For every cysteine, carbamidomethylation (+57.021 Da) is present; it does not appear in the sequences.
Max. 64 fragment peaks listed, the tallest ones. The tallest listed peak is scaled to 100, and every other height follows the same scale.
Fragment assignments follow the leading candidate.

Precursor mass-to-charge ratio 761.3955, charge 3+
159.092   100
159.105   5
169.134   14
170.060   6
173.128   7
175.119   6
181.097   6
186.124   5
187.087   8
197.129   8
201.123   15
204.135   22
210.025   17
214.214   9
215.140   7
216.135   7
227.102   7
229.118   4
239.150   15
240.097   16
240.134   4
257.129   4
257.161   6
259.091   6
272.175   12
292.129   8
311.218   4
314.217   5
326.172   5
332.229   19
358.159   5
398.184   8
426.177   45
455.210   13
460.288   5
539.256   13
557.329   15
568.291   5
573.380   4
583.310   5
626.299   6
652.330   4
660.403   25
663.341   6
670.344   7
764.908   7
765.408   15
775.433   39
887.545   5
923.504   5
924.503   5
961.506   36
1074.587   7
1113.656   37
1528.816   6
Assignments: 204.135 y2 +GK, 332.229 y3 +K, 460.288 y4 +Q, 573.380 y5 +L, 660.403 y6 +S, 775.433 y7 +D, 961.506 y8 +W, 1074.587 y9 +L, 1528.816 y13, 764.908 y13^2+, 240.097 b2 +[Gln->pyro-Glu]-QQ, 426.177 b3 +W, 539.256 b4 +I, 626.299 b5 +S, 186.124 y2-H2O, 314.217 y3-H2O, 652.330 b11-H2O^2+, 398.184 a3, 169.134 PV-CO internal, 173.128 IS-CO internal, 197.129 PV internal, 201.123 IS internal, 216.135 SK internal, 229.118 VE internal, 257.161 QK internal, 259.091 EE internal, 326.172 PVE internal, 358.159 VEE internal, 455.210 PVEE internal, 159.092 W immonium
Shortlist:
- [Gln->pyro-Glu]-QQWISKPVEELWDSLQKGK (confidence 99%)
Modifications: cyclisation to pyroglutamate on the N-terminus
Calculated mass: 2281.1743 Da
Source protein: Arginine kinase (DPMN_045310, A0A9D4I1A3)
Residues: 51-69
Organism: Dreissena polymorpha
Precursor neutral mass: 2281.165 Da
Residues whose order the peaks leave open: Q1-Q2, P7-E10, G18-K19

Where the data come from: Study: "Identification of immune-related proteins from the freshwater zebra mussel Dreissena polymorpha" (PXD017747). Biological source: Dreissena polymorpha. Digested with trypsin. Source instrument: Q Exactive HF.